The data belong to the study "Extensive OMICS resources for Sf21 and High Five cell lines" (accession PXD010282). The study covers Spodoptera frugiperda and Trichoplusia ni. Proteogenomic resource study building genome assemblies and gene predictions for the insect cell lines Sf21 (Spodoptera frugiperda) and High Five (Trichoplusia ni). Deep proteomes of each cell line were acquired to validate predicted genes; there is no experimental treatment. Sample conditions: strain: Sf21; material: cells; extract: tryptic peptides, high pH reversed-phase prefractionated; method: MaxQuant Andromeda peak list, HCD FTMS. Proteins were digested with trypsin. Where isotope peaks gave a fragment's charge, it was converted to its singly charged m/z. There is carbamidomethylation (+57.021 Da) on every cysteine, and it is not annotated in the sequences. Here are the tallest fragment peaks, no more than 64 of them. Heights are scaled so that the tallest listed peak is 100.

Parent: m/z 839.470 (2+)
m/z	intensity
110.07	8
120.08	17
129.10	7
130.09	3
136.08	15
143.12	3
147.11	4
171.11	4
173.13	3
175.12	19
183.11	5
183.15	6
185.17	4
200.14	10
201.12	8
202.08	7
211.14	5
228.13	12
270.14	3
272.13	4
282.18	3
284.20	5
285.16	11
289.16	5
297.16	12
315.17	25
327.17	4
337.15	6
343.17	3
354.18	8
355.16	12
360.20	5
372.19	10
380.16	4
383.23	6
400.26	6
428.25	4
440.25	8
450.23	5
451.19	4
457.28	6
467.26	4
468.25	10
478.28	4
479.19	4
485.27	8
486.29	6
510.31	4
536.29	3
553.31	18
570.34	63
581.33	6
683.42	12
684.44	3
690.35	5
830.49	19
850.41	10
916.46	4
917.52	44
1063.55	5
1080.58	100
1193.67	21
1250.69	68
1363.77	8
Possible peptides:
1. LSNLGIYSFIPLANR 99%
Calculated mass: 1676.9250 Da | Intensity explained: 82% | Bond coverage: 12 of 14 | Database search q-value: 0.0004 | Neutral mass: 1676.925 Da
Annotation:
110.07	8	?
120.08	17	Imm-F
129.10	7	?
130.09	3	?
136.08	15	Imm-Y
143.12	3	int LG-CO
147.11	4	?
171.11	4	int LG
173.13	3	a2+
175.12	19	y1+
183.11	5	b2-H2O+
183.15	6	int IP-CO
185.17	4	?
200.14	10	int NL-CO
201.12	8	b2+
202.08	7	int SN
211.14	5	int IP
228.13	12	int NL
270.14	3	?
272.13	4	y2-NH3+
282.18	3	int PLA
284.20	5	int LGI
285.16	11	int NLG
289.16	5	y2+
297.16	12	b3-H2O+
315.17	25	b3+
327.17	4	?
337.15	6	?
343.17	3	y3-NH3+
354.18	8	?
355.16	12	?
360.20	5	y3+
372.19	10	int SNLG
380.16	4	?
383.23	6	?
400.26	6	a4+
428.25	4	b4+
440.25	8	?
450.23	5	?
451.19	4	?
457.28	6	a5+
467.26	4	b5-H2O+
468.25	10	b5-NH3+
478.28	4	?
479.19	4	?
485.27	8	b5+
486.29	6	?
510.31	4	?
536.29	3	?
553.31	18	y5-NH3+
570.34	63	y5+
581.33	6	b6-NH3+
683.42	12	y6+
684.44	3	?
690.35	5	?
830.49	19	y7+
850.41	10	?
916.46	4	?
917.52	44	y8+
1063.55	5	y9-NH3+
1080.58	100	y9+
1193.67	21	y10+
1250.69	68	y11+
1363.77	8	y12+